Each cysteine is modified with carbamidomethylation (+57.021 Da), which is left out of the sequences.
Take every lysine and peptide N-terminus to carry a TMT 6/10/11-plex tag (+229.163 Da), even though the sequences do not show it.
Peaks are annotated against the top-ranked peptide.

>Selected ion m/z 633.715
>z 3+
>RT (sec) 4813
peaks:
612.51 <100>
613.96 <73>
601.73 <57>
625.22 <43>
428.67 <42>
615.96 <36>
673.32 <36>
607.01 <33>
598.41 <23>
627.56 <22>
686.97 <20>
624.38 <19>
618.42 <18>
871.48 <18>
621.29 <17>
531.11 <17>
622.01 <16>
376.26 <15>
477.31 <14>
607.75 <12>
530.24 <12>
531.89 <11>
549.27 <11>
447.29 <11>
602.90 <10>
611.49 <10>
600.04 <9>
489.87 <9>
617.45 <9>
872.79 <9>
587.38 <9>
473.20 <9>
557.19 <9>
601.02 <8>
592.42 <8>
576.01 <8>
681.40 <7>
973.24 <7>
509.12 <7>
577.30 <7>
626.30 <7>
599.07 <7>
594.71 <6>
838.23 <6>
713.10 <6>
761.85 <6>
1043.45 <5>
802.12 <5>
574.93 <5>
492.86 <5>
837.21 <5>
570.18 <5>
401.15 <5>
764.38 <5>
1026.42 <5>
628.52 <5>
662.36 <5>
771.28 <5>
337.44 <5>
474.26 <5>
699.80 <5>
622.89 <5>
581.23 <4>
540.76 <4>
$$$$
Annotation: 376.26: y_1 +K | 477.31: y_2 +T | 673.32: y_4 +PV | 612.51: b_3 +LLR | 428.67: b_5(2+) +ED | 492.86: b_6(2+) +Q | 549.27: b_7(2+) +L | 613.96: b_8(2+) +E | 662.36: b_9(2+) +P
Top hit: LLREDQLEPVTK
ID confidence: very high, 99%
Elemental formula: C79[13C]8H149N19[15N]2O25; Calculated mass: 1898.1243 Da; From protein: Helicase ARIP4 (Rad54l2, Q99NG0)

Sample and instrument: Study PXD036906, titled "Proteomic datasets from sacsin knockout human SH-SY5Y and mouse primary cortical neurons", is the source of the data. Sampled organism(s): Mus musculus. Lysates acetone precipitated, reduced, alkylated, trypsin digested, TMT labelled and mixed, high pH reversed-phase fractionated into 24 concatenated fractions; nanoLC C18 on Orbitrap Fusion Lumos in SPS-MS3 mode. Digestion was done with trypsin. Fragmentation used: CID. Expect fragment mass errors of up to 0.5 m/z.